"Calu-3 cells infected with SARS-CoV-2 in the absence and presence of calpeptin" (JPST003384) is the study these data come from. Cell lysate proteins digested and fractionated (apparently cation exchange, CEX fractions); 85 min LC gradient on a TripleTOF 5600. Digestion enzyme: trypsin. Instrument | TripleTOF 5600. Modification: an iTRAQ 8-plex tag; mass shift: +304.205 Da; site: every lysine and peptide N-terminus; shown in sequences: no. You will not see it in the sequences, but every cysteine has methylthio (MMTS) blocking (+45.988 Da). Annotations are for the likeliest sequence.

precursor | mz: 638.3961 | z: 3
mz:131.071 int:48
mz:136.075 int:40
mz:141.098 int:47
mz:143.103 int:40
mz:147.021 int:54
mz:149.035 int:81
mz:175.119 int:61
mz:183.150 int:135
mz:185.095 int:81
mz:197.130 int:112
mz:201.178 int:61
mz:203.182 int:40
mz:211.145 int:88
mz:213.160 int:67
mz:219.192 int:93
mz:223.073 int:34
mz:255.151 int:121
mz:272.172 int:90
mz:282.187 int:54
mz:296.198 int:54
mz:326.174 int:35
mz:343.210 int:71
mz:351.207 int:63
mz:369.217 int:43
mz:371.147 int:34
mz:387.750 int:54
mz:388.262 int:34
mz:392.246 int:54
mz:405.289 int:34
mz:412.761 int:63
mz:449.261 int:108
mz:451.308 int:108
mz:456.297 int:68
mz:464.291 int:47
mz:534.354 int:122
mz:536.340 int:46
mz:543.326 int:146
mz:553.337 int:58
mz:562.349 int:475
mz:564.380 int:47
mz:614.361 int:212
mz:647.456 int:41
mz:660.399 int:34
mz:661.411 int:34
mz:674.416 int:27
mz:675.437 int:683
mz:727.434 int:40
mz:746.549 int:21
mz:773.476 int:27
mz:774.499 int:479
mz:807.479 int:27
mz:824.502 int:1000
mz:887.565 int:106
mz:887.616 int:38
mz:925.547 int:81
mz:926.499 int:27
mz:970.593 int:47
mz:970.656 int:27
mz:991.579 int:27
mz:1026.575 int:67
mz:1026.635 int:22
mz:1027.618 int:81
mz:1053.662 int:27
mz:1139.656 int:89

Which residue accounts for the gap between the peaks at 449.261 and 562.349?
Delta = 113.088; match: leucine or isoleucine (L/I) (residue mass 113.084).

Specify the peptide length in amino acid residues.
Residue count: 16.

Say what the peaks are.
  175.119 y_1 +R
  272.172 y_2 +P
  343.210 y_3 +A
  456.297 y_4 +L
  543.326 y_5 +S
  614.361 y_6 +A
  727.434 y_7 +L
  824.502 y_8 +P
  412.761 y_8²⁺
  925.547 y_9 +T
  1026.575 y_10 +T
  1139.656 y_11 +L
  392.246 b_1 +S
  449.261 b_2 +G
  562.349 b_3 +L
  675.437 b_4 +L
  774.499 b_5 +V
  807.479 y_8-NH3
  534.354 a_3
  183.150 int PL-CO
  211.145 int PL
  213.160 int LV
  369.217 int PLAS
  553.337 int PLASLA

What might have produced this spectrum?
* SGLLVLTTPLASLAPR: firm, 99%